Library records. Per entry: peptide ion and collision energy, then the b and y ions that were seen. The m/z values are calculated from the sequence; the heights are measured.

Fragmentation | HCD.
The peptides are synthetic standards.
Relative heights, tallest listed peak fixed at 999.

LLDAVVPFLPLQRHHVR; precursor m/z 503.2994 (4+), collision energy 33
175.119 : 100 (y1)
227.175 : 60 (b2)
342.202 : 60 (b3)
348.205 : 40 (y8+++)
411.246 : 20 (y3)
413.239 : 80 (b4)
467.274 : 110 (y11+++)
473.278 : 30 (y7++)
512.308 : 70 (b5)
521.805 : 549 (y8++)
548.305 : 30 (y4)
578.346 : 190 (y9++)
611.376 : 30 (b6)
651.881 : 200 (y10++)
700.407 : 999 (y11++)
749.941 : 140 (y12++)
799.476 : 30 (y13++)
834.994 : 10 (y14++)

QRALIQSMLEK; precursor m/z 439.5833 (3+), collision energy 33
147.113 : 150 (y1)
178.606 : 20 (b3++)
235.148 : 30 (b4++)
276.155 : 160 (y2)
285.167 : 50 (b2)
291.690 : 10 (b5++)
356.204 : 190 (b3)
389.239 : 180 (y3)
469.288 : 999 (b4)
520.280 : 80 (y4)
582.372 : 340 (b5)
607.312 : 290 (y5)
710.431 : 30 (b6)
735.371 : 110 (y6)
797.463 : 10 (b7)
848.455 : 10 (y7)

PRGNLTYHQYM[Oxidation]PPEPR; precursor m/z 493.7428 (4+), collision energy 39
175.119 : 300 (y1)
213.116 : 40 (b4++)
249.637 : 40 (y4++)
254.161 : 80 (b2)
269.658 : 30 (b5++)
272.172 : 999 (y2)
298.164 : 80 (y5++)
320.182 : 30 (b6++)
356.518 : 80 (b9+++)
401.214 : 70 (y3)
401.714 : 30 (b7++)
425.226 : 310 (b4)
470.243 : 380 (b8++)
498.267 : 569 (y4)
534.273 : 929 (b9++)
538.310 : 160 (b5)
595.320 : 759 (y5)
615.804 : 220 (b10++)
639.357 : 90 (b6)
689.322 : 40 (b11++)
802.421 : 350 (b7)
939.480 : 160 (b8)

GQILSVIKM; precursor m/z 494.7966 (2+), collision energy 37
150.058 : 40 (y1)
186.087 : 999 (b2)
278.153 : 529 (y2)
299.171 : 160 (b3)
391.237 : 160 (y3)
490.306 : 40 (y4)
577.338 : 150 (y5)
690.422 : 100 (y6)
803.506 : 60 (y7)

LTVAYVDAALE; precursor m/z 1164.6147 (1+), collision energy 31
215.139 : 288 (b2)
261.145 : 185 (y2)
314.207 : 288 (b3)
385.245 : 999 (b4)
548.308 : 536 (b5)
617.314 : 72 (y6)
647.376 : 155 (b6)
762.403 : 288 (b7)
833.440 : 206 (b8)
904.477 : 144 (b9)

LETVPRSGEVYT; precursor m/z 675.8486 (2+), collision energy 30
120.066 : 140 (y1)
243.134 : 500 (b2)
283.129 : 470 (y2)
344.182 : 290 (b3)
485.254 : 50 (b9++)
534.788 : 60 (b10++)
908.447 : 999 (y8)
969.500 : 400 (b9)
1007.516 : 120 (y9)
1068.568 : 809 (b10)
1108.563 : 500 (y10)
1231.632 : 140 (b11)